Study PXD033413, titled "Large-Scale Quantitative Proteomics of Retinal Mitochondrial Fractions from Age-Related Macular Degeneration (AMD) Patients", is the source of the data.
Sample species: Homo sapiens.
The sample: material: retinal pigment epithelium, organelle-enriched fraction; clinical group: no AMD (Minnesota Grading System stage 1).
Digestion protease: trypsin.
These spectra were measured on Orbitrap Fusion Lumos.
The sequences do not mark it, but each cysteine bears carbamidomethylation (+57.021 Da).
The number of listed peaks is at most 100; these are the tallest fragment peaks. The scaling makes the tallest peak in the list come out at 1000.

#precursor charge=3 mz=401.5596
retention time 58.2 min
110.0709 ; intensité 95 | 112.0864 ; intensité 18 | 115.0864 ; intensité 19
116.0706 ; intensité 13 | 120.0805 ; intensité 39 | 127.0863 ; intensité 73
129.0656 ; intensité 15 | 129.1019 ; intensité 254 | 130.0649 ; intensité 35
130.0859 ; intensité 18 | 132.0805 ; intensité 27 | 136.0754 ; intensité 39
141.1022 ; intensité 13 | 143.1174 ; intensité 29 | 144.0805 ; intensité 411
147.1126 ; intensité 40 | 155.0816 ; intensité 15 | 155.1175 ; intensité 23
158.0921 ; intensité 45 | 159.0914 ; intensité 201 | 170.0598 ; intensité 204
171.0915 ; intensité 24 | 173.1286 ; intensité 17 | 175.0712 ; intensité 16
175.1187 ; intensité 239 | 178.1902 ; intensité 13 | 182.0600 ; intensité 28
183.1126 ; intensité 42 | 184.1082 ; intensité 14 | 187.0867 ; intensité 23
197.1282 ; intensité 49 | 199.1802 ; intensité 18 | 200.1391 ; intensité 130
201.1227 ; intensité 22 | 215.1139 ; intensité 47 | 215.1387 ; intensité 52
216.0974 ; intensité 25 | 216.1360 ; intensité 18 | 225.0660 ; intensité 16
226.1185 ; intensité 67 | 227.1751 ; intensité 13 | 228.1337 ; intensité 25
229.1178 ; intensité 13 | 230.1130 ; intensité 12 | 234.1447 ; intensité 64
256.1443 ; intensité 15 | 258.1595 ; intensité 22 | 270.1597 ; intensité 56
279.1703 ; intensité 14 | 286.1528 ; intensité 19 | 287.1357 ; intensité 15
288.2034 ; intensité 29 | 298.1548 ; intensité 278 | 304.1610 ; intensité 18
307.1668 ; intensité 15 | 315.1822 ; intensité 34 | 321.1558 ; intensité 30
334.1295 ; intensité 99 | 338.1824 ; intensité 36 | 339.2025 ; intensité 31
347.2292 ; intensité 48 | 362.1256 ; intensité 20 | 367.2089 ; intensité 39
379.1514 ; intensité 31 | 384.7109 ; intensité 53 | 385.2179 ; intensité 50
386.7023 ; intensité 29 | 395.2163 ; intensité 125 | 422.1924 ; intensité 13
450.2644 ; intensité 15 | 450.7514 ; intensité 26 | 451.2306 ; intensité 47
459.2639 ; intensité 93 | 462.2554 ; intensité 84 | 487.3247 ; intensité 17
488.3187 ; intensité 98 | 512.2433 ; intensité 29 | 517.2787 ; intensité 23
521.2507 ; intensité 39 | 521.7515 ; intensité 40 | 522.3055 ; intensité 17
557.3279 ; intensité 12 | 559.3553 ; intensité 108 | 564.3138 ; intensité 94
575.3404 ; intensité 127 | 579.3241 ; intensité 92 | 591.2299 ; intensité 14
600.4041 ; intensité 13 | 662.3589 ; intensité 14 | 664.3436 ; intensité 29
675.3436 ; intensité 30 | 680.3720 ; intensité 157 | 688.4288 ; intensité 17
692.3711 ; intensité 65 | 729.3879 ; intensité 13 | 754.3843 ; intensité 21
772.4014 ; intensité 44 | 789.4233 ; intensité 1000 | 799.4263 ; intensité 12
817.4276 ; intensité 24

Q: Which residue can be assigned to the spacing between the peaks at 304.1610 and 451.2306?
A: It works out to 147.0696, which fits phenylalanine (F) (residue mass 147.0684).

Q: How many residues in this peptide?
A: 9 residues.

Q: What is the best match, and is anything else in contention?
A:
1) VWKPQLFER (prob. 99%)

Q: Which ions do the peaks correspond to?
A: imm. R-17 (112.0864), imm. F (120.0805), y1-17 (158.0921), imm. W (159.0914), y1 (175.1187), y3^2 (226.1185), a2 (258.1595), b2 (286.1528), y2-17 (287.1357), y2 (304.1610), internal PQL (339.2025), y6-17^2 (386.7023), y6^2 (395.2163), b7^2 (450.2644), y7-17^2 (450.7514), y3 (451.2306), y7^2 (459.2639), y4 (564.3138), y5-17 (675.3436), y5 (692.3711), y6-17 (772.4014), y6 (789.4233)